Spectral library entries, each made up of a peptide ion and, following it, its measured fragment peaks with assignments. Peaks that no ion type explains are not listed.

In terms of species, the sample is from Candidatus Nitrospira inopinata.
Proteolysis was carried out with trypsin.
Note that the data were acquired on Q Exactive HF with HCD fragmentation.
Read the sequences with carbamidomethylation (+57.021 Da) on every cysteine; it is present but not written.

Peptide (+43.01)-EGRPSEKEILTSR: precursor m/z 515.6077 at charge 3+
<peaks>
112.088 = 5 "immonium R-NH3"
145.061 = 18 "a1+"
158.093 = 6 "y1-NH3+"
173.056 = 17 "b1+"
175.119 = 31 "y1+"
187.144 = 5 "int(LT-CO)"
197.129 = 7 "int(LT-H2O)"
215.140 = 14 "int(LT)"
245.125 = 7 "y2-NH3+"
262.151 = 10 "y2+"
346.173 = 7 "y3-NH3+"
363.199 = 59 "y3+"
386.179 = 15 "b3+"
442.231 = 5 "int(PSEK)"
469.721 = 31 "b8-H2O++"
470.217 = 18 "b8-NH3++"
476.284 = 100 "y4+"
478.726 = 33 "b8++"
509.603 = 8 "parent-H2O+++"
509.936 = 10 "parent-NH3+++"
535.268 = 8 "b9++"
570.264 = 5 "b5+"
580.321 = 5 "y10++"
589.368 = 79 "y5+"
671.311 = 13 "a6+"
682.280 = 13 "b6-NH3+"
686.882 = 22 "y12++"
699.306 = 38 "b6+"
700.399 = 10 "y6-H2O+"
718.411 = 61 "y6+"
810.376 = 12 "b7-NH3+"
827.401 = 14 "b7+"
846.508 = 5 "y7+"
939.418 = 5 "b8-NH3+"
956.443 = 9 "b8+"
</peaks>
Certainty: probable

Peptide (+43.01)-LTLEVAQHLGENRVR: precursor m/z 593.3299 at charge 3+
<peaks>
129.103 = 34 "a1+"
157.098 = 26 "b1+"
175.119 = 16 "y1+"
187.145 = 18 "int(TL-CO)"
197.129 = 9 "int(TL-H2O)"
215.140 = 16 "int(TL)"
230.151 = 3 "a2+"
240.135 = 20 "b2-H2O+"
243.135 = 8 "int(LE)"
251.151 = 2 "int(HL)"
258.146 = 18 "b2+"
274.188 = 3 "y2+"
344.183 = 5 "int(TLE)"
353.219 = 9 "b3-H2O+"
365.702 = 3 "y6++"
371.230 = 4 "b3+"
422.244 = 2 "y7++"
482.262 = 4 "b4-H2O+"
490.774 = 12 "y8++"
500.273 = 3 "b4+"
507.618 = 3 "y13+++"
527.307 = 2 "y4-NH3+"
544.333 = 5 "y4+"
546.291 = 4 "y9-NH3++"
554.804 = 11 "y9++"
581.809 = 5 "y10-NH3++"
590.322 = 46 "y10++"
631.343 = 6 "y11-NH3++"
639.856 = 67 "y11++"
695.372 = 16 "y12-H2O++"
704.378 = 100 "y12++"
713.370 = 7 "y6-NH3+"
730.397 = 5 "y6+"
752.408 = 7 "y13-NH3++"
760.920 = 69 "y13++"
802.440 = 6 "b14++"
802.934 = 9 "y14-NH3++"
811.444 = 75 "y14++"
826.456 = 5 "y7-NH3+"
843.482 = 3 "y7+"
963.515 = 4 "y8-NH3+"
980.542 = 3 "y8+"
</peaks>
Certainty: probable